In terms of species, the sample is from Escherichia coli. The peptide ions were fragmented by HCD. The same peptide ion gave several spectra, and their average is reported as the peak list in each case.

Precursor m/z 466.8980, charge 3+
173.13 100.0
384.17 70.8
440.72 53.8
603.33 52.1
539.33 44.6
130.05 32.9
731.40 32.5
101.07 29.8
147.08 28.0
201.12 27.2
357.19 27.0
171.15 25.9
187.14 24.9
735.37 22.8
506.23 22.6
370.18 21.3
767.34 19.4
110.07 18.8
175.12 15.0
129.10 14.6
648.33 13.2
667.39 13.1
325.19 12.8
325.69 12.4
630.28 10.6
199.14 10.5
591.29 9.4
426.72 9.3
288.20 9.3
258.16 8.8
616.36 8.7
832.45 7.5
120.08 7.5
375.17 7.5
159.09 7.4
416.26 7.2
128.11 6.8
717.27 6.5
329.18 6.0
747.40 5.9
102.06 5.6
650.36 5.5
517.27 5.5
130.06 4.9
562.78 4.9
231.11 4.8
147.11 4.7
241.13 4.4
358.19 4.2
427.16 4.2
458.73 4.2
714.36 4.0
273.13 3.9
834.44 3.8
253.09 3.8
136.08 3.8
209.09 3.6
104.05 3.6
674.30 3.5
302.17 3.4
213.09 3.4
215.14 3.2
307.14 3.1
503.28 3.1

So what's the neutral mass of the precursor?
That works out to 1397.672 Da: (m/z − 1.00728) × 3.

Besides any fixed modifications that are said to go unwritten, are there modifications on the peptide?
No modifications to list.

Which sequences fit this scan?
{"REAEGSHIMLGAQ": "99%"}

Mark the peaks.
imm. Q: 101.07
imm. E: 102.06
imm. M: 104.05
imm. H: 110.07
y1-NH3: 130.05
y1: 147.08
b3: 357.19
b3 isotope: 358.19
b7-H2O 2+: 375.17
b7 2+: 384.17
b8 2+: 440.72
b9 2+: 506.23
b10 2+: 562.78
b11 2+: 591.29
b6: 630.28
b7: 767.34